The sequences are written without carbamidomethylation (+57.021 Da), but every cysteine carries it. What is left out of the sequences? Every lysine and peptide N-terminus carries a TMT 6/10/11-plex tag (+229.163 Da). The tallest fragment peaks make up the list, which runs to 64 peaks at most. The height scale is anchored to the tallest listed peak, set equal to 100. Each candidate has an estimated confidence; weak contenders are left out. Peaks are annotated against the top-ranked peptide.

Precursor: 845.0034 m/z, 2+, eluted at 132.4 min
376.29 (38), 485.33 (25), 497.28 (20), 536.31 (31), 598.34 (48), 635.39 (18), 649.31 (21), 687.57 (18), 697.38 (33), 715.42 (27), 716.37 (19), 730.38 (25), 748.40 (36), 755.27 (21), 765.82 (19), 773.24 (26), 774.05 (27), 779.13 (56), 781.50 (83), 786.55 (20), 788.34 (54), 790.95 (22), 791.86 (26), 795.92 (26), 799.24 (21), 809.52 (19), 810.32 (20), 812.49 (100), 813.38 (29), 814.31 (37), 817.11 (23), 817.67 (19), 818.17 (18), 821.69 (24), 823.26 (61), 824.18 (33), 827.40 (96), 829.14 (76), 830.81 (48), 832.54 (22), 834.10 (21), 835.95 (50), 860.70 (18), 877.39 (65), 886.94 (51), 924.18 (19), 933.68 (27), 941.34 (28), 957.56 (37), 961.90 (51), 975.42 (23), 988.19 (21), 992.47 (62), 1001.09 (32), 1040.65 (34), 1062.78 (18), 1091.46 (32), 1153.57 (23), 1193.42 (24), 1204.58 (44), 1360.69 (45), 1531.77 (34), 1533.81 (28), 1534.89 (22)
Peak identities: 376.29 -> y(1); 485.33 -> b(3); 536.31 -> y(2); 598.34 -> b(4); 649.31 -> y(3); 697.38 -> b(5); 730.38 -> y(4)-H2O; 748.40 -> y(4); 812.49 -> b(6); 813.38 -> b(6) iso1; 835.95 -> p-H2O++; 877.39 -> y(5); 975.42 -> y(6)-NH3; 992.47 -> y(6); 1040.65 -> b(8); 1091.46 -> y(7); 1153.57 -> b(9); 1204.58 -> y(8); 1360.69 -> y(10)
Candidates: {"VGVLVDEVICK": "99%"}
Modified residues: only the fixed ones
Precursor error: -1.5 ppm
Explained intensity: 35%
Bonds covered: 9 of 10
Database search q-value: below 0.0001
Species: Mus musculus
Measured neutral mass: 1687.992 Da
Stretches of unproven order: G2-V3

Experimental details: The sample was prepared from Mus musculus. Sample conditions: strain: C57BL/6J background; material: hippocampus; time: postnatal day 20; extract: total proteome (phospho-enrichment flow-through), high-pH reversed-phase fraction; tmt mix: 5 control and 5 Ndr1/2 double knockout hippocampi; fraction: high-pH fraction 4. Enzymatic digestion was performed using trypsin. Setup: Orbitrap Eclipse, CID. Low-resolution MS/MS; allow 0.5 m/z on fragment masses.